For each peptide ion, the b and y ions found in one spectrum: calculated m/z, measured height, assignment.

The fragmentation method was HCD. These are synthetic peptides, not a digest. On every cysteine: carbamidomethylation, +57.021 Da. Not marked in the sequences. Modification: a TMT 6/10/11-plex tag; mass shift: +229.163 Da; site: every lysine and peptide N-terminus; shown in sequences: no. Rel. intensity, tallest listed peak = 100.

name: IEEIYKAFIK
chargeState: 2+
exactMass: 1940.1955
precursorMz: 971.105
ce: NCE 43
MZ: [343.254, 376.276, 472.297, 489.360, 601.339, 614.397, 617.876, 636.428, 653.395, 670.939, 707.465, 714.424, 726.929, 735.460, 877.487, 1064.723, 1227.786, 1234.745, 1305.782, 1452.850]
rel: [38, 70, 47, 28, 100, 6, 15, 23, 12, 4, 28, 43, 8, 5, 28, 9, 8, 19, 14, 8]
annotation: ["b(1)+", "y(1)+", "b(2)+", "y(2)+", "b(3)+", "y(6)++", "b(6)++", "y(3)+", "b(7)++", "y(7)++", "y(4)+", "b(4)+", "b(8)++", "y(8)++", "b(5)+", "y(5)+", "y(6)+", "b(6)+", "b(7)+", "b(8)+"]

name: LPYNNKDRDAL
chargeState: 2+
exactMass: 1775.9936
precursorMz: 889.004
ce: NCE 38
MZ: [343.254, 440.307, 474.267, 589.294, 594.861, 603.370, 652.374, 717.413, 717.881, 730.425, 787.938, 823.457, 831.456, 946.552, 1060.595, 1174.638, 1303.741, 1337.701, 1434.754]
rel: [100, 4, 37, 3, 1, 3, 7, 3, 34, 3, 20, 4, 2, 3, 3, 4, 6, 2, 54]
annotation: ["b(1)+", "b(2)+", "y(4)+", "y(5)+", "b(6)++", "b(3)+", "b(7)++", "b(4)+", "y(10)++", "b(8)++", "b(9)++", "b(10)++", "b(5)+", "y(6)+", "y(7)+", "y(8)+", "b(7)+", "y(9)+", "y(10)+"]

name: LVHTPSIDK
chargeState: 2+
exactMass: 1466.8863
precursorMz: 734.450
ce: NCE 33
MZ: [343.254, 376.276, 442.323, 491.303, 513.793, 563.327, 579.382, 604.387, 680.429, 691.419, 788.472, 864.514, 889.519, 977.598, 1026.578, 1092.625, 1125.646]
rel: [48, 59, 60, 11, 5, 3, 40, 4, 47, 5, 100, 2, 28, 3, 30, 16, 13]
annotation: ["b(1)+", "y(1)+", "b(2)+", "y(2)+", "y(7)++", "y(8)++", "b(3)+", "y(3)+", "b(4)+", "y(4)+", "y(5)+", "b(6)+", "y(6)+", "b(7)+", "y(7)+", "b(8)+", "y(8)+"]

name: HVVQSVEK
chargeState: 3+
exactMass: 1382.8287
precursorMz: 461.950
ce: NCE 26
MZ: [184.118, 233.652, 283.187, 302.697, 347.216, 367.229, 376.276, 390.732, 410.242, 466.298, 504.787, 505.318, 565.366, 604.387, 691.419, 693.424, 780.457, 819.477]
rel: [2, 9, 13, 8, 48, 16, 35, 33, 5, 35, 4, 100, 62, 28, 49, 15, 11, 10]
annotation: ["b(1)++", "b(2)++", "b(3)++", "y(3)++", "b(4)++", "b(1)+", "y(1)+", "b(5)++", "y(5)++", "b(2)+", "b(7)++", "y(2)+", "b(3)+", "y(3)+", "y(4)+", "b(4)+", "b(5)+", "y(5)+"]